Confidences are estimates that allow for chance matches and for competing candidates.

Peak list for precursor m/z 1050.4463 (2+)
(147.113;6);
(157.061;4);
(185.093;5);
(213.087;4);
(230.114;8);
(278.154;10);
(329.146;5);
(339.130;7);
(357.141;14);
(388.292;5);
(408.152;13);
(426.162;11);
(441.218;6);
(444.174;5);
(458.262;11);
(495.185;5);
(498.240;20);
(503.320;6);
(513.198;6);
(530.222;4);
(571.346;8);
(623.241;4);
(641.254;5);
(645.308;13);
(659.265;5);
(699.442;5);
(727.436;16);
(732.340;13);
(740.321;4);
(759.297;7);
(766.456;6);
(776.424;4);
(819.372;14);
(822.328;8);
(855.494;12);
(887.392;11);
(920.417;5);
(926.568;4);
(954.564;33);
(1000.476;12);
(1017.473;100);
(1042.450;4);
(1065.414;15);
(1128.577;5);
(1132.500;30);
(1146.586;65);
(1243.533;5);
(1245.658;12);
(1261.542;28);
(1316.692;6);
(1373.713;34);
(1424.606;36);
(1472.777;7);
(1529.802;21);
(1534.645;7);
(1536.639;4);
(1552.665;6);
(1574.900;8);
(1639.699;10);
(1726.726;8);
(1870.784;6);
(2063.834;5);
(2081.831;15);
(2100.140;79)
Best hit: QTGSSSQYEDPTSSFGYMK
Conf.: 0.99
Modified residues: none
Monoisotopic mass: 2098.8790 Da
Share of listed intensity explained: 45%
Taxon: Streptomyces rimosus
Observed mass: 2098.878 Da
Order not fixed by the main ion series: Q1-T2, G3-S4
Marked peaks: 147.113 [y1]; 213.087 [b2-NH3]; 230.114 [b2]; 278.154 [y2]; 357.141 [b4-NH3]; 441.218 [y3]; 444.174 [b5-NH3]; 498.240 [y4]; 530.222 [b6-H2O]; 645.308 [y5]; 659.265 [b7-NH3]; 732.340 [y6]; 819.372 [y7]; 822.328 [b8-NH3]; 920.417 [y8]; 1017.473 [y9]; 1065.414 [b10-H2O]; 1132.500 [y10]; 1243.533 [y11-H2O]; 1261.542 [y11]; 1424.606 [y12]; 1534.645 [y13-H2O]; 1552.665 [y13]; 1639.699 [y14]; 1726.726 [y15]; 1870.784 [y17]

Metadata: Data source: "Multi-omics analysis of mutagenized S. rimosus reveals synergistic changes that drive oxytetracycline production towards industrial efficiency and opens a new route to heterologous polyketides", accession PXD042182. The sample originates from Streptomyces rimosus subsp. rimosus. Sample details: material: cells. The protease used was trypsin. Mass spectrometer: Q Exactive HF. Processing: isotope clusters collapsed and converted to charge 1; other peaks left as measured.